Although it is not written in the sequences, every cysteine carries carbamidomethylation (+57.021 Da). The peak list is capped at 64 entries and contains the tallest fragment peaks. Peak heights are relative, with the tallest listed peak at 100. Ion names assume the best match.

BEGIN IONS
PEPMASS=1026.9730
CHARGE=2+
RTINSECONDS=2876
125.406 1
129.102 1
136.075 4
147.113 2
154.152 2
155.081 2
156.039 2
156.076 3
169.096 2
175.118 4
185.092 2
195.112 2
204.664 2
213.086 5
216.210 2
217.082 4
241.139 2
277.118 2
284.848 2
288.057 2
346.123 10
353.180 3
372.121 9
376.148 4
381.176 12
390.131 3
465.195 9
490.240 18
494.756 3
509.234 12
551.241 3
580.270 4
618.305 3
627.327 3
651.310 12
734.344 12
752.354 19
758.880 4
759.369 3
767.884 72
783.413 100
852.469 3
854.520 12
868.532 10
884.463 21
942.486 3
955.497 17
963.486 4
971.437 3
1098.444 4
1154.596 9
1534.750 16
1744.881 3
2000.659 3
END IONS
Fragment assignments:
| m/z | ion |
|---|---|
| 783.41 | y6 |
| 767.88 | y14++ |
| 884.46 | y7 |
| 490.24 | y3 |
| 955.50 | y8 |
| 1534.75 | y14 |
| 381.18 | internal EPGP |
| 509.23 | internal PGPEQ |
| 346.12 | internal SEE |
| 1154.60 | y10 |
| 372.12 | b3-H2O |
| 580.27 | internal PGPEQA |
| 758.88 | y14-H2O++ |
| 217.08 | internal SE |
| 175.12 | y1 |
| 1098.44 | b10 |
| 759.37 | y14-NH3++ |
| 390.13 | b3 |
| 155.08 | internal PG |
| 195.11 | internal PP |
Putative peptide: (ac)-MSEEPGPEQAATPPVWER [0.90]
Molecular formula: C89H133N23O31S | Calculated mass: 2051.9259 Da | Bond coverage: 8 of 17 | Protein: Zinc finger protein 414 (ZNF414, Q96IQ9) | Residues: 41-58 | Organism: Homo sapiens | Measured neutral mass: 2051.931 Da | Order not shown by the fragments: M1-E3, P5-E8, Q9-A10, P13-V15, W16-E17

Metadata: In terms of species, the sample is from Homo sapiens. Fragmentation was carried out by HCD.